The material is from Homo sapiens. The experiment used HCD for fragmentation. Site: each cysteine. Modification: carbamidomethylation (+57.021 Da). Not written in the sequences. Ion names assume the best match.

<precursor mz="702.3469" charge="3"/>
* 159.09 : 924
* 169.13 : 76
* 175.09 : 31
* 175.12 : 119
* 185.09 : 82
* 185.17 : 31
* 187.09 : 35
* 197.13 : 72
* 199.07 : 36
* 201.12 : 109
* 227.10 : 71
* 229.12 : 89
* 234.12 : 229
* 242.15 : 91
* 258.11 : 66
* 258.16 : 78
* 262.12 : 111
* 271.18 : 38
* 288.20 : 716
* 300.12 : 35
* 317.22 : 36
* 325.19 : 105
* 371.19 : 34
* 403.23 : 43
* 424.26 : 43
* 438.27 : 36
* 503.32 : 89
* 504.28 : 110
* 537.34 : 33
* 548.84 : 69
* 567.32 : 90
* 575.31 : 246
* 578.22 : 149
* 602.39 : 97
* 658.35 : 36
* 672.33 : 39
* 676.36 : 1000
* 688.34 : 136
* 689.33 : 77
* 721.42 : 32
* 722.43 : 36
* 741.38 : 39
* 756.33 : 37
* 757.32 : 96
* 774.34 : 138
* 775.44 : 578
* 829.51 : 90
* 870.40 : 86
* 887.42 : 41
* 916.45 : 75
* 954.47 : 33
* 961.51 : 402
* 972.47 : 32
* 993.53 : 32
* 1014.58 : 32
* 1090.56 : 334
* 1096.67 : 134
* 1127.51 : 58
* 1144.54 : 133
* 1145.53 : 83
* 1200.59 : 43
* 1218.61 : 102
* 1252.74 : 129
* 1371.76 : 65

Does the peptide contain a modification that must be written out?
None.

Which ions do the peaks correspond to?
159.09 = W immonium, 169.13 = int. PV-CO, 175.12 = y1, 185.09 = int. SP, 197.13 = int. PV, 201.12 = int. VT, 229.12 = int. DI, 234.12 = a2, 242.15 = int. LQ, 258.11 = int. QE, 262.12 = b2, 271.18 = y2-NH3, 288.20 = y2, 371.19 = int. LQE, 403.23 = y3, 438.27 = int. PVLQ, 504.28 = y4, 567.32 = int. PVLQE, 575.31 = y5, 578.22 = b5, 658.35 = y6-H2O, 676.36 = y6, 756.33 = b7-H2O, 757.32 = b7-NH3, 774.34 = b7, 775.44 = y7, 870.40 = b8-NH3, 887.42 = b8, 961.51 = y8, 1090.56 = y9, 1127.51 = b10-NH3, 1144.54 = b10, 1200.59 = y10-H2O, 1218.61 = y10

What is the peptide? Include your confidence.
NFDNSPVLQEWVTATDIR
Confidence: secure

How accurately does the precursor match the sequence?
-1.7 ppm, based on a calculated m/z of 702.3481.

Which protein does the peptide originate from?
Laminin subunit gamma-1 (LAMC1, P11047), residues 233 to 250.

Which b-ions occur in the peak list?
b2, b5, b7, b8 and b10.

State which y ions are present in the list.
y1, y2, y3, y4, y5, y6, y7, y8, y9 and y10.